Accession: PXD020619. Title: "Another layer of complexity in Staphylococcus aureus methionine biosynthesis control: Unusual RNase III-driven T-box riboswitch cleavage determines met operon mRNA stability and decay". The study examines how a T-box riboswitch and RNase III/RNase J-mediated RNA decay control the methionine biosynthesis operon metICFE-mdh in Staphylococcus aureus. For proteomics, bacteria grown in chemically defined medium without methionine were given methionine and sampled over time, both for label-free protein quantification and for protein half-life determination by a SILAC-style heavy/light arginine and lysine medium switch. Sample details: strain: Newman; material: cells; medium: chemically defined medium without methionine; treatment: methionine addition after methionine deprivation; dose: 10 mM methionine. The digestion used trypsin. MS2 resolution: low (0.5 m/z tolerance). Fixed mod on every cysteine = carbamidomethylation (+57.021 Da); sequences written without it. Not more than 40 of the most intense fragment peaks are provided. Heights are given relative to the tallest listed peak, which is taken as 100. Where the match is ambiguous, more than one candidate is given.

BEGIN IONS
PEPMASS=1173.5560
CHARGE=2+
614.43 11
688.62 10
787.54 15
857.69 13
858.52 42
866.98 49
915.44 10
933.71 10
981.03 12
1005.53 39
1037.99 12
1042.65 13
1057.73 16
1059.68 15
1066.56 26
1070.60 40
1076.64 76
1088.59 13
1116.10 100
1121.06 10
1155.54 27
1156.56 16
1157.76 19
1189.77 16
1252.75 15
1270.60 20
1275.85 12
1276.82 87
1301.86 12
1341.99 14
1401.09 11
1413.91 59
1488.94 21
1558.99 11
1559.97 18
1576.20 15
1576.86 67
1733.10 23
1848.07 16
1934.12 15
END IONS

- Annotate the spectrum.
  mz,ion
787.54,y6
858.52,y7
1005.53,y8
1076.64,y9
1189.77,y10
1276.82,y11
1413.91,y12
1576.86,y13
1733.10,y15
866.98,y15^2
1848.07,y16
981.03,y17^2
1066.56,y19^2
1116.10,y20^2
614.43,b6
933.71,b9
1070.60,b10
1157.76,b11
1270.60,b12
1341.99,b13
1488.94,b14
1559.97,b15
1934.12,b18
1059.68,y9-17
1558.99,y13-18
1057.73,y19-18^2
1252.75,b12-18
1042.65,a10

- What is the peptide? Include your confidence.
  - DVGNIDGVYHSIAFANMEDLR[Label:13C(6)15N(4)] [99%]

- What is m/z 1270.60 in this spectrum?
  Peak m/z 1270.60 -> b12: the first 12 residues (DVGNIDGVYHSI), charge 1+.